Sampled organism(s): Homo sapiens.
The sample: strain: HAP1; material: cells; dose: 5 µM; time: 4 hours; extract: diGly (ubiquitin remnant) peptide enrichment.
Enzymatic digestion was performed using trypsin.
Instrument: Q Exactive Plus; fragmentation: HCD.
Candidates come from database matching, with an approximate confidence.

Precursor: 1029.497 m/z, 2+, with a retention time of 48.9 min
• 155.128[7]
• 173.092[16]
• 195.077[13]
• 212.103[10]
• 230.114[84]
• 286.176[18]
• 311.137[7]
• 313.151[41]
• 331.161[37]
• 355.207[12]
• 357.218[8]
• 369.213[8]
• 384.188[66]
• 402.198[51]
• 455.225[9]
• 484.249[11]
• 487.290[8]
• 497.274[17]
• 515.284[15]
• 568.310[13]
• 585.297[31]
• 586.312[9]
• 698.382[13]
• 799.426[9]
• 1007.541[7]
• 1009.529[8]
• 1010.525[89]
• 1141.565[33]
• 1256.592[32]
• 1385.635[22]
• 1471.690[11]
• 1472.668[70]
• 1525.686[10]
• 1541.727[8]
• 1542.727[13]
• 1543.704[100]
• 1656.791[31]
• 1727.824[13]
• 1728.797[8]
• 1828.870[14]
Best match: TQTAIASEDMPNTLTEAEK(+8)
Confidence: 99%
Mods: a heavy SILAC label on K19 | Elemental formula: C78[13C]6H140N20[15N]2O35S | Calculated mass: 2056.9714 Da | Intensity explained: 89% | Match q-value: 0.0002 | Protein: Spectrin beta chain, non-erythrocytic 1 (SPTBN1, Q01082) | Protein's organism: Homo sapiens | Neutral mass: 2056.979 Da
Peak labels:
155.128 y1
355.207 y3
484.249 y4
585.297 y5
698.382 y6
799.426 y7
1010.525 y9
1141.565 y10
1256.592 y11
1385.635 y12
1472.668 y13
1543.704 y14
1656.791 y15
1727.824 y16
1828.870 y17
230.114 b2
331.161 b3
402.198 b4
515.284 b5
1525.686 y14-H2O
212.103 b2-H2O
313.151 b3-H2O
384.188 b4-H2O
497.274 b5-H2O
568.310 b6-H2O
487.290 a5
173.092 TA internal
286.176 TAI internal